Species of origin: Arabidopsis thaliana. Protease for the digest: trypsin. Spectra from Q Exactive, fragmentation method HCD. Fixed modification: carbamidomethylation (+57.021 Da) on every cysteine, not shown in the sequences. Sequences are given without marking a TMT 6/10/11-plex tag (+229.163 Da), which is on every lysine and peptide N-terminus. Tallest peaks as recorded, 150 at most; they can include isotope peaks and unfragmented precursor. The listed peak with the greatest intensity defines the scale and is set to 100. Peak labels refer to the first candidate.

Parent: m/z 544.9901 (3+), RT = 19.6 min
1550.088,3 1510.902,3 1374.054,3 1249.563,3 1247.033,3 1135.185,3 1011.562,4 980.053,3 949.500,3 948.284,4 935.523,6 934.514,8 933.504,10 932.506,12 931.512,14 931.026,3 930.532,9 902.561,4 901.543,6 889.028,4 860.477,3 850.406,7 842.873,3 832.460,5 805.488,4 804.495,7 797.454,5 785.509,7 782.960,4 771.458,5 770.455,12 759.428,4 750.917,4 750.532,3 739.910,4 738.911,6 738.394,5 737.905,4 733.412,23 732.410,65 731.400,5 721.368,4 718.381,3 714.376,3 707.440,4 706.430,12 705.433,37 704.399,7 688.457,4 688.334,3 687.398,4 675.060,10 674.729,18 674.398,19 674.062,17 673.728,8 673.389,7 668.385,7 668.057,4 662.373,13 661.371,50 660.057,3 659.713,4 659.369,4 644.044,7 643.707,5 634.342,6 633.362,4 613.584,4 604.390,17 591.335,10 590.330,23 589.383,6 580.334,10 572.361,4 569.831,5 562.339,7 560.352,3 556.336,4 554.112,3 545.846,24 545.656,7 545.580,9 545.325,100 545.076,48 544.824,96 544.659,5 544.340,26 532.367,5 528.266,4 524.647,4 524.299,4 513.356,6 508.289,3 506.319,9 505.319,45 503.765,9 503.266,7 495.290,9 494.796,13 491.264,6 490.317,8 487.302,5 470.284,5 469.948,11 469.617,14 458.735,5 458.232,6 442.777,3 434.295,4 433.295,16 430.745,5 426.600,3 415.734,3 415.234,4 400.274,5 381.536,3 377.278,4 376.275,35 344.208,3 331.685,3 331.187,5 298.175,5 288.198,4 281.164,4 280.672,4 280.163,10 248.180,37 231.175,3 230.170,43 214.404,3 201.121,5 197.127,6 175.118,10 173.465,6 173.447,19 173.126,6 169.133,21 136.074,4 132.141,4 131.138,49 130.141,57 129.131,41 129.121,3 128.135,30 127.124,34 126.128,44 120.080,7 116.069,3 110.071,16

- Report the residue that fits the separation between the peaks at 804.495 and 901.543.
  Here the gap is 97.048, a match for proline (P) with its residue mass of 97.053.

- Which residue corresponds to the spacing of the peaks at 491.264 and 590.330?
  Here the gap is 99.066, a match for valine (V) with its residue mass of 99.068.

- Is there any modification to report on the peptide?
  No, none to report.

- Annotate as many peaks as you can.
  - y(1), 376.28
- y(2), 505.32
- y(3), 604.39
- y(4), 705.43
- y(5), 804.50
- y(6), 901.54
- b(3), 491.26
- b(4), 590.33
- b(5), 661.37
- b(6), 732.41
- y(2)-18, 487.30
- y(4)-18^2, 344.21
- y(6)-17^2, 442.78
- b(9)-18, 1011.56
- a(4), 562.34
- internal PVT-18, 280.16
- internal PVT, 298.18
- cleaved tag, 230.17
- reporter ion, 126.13
- reporter ion, 127.12
- reporter ion, 128.14
- reporter ion, 129.13
- reporter ion, 130.14
- reporter ion, 131.14
- reporter ion M+1, 132.14
- cleaved tag M+1, 231.18
- internal PVT-18 M+1, 281.16
- y(1) M+1, 377.28
- y(2) M+1, 506.32
- b(4) M+1, 591.34
- b(5) M+1, 662.37
- y(4) M+1, 706.43
- y(4) M+2, 707.44
- b(6) M+1, 733.41

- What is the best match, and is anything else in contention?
  SSSVAAPVTVEK [very high]